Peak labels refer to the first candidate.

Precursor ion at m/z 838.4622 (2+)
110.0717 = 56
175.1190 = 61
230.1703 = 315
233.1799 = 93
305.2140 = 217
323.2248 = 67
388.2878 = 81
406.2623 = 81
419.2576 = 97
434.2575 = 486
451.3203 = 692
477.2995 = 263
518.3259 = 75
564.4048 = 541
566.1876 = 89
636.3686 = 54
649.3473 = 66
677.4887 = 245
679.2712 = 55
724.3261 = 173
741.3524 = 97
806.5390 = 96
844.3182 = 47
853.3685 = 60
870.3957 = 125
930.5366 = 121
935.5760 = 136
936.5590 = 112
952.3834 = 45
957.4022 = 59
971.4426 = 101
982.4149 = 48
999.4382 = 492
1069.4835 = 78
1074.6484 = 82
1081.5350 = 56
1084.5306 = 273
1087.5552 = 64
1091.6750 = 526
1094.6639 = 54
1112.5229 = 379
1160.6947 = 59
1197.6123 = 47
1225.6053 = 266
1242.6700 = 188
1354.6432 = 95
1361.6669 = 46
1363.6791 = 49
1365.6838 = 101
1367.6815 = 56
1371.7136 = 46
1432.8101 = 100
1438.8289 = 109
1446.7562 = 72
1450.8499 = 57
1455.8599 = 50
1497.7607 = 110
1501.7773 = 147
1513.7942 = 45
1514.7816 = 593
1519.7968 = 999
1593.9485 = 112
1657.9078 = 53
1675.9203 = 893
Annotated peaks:
y1 +K[+304.2071]	451.32
y2 +L	564.40
y3 +I	677.49
y4 +E	806.54
y5 +E	935.58
y6 +R	1091.68
y7 +C[+47.9847]	1242.67
b1 +[+304.2071]-E	434.26
b3 +C[+47.9847]R	741.35
b4 +E	870.40
b5 +E	999.44
b6 +I	1112.52
b7 +L	1225.61
y6-NH3	1074.65
b3-NH3	724.33
b4-NH3	853.37
b5-NH3	982.41
a1	406.26
a5	971.44
a6	1084.53
a7	1197.61
prec	1675.92
internal-C[+47.9847]REE	566.19
cleaved tag	305.21
Peptide call: [+304.2071]-EC[+47.9847]REEILK[+304.2071] (strong)
Modified residues: a TMTpro tag on the N-terminus, trioxidation on C2 and a TMTpro tag on K8; Formula: C58[13C]14H124N14[15N]4O24S; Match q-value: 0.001; Residues the ladder does not order: none

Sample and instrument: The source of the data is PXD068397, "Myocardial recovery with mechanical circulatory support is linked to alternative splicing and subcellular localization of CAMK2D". Biological source: Homo sapiens. Digestion of the proteins employed trypsin. Spectrometer: Q Exactive HF-X. These are deconvoluted peaks, so an ion of higher charge, the precursor included, can appear at its 1+ m/z.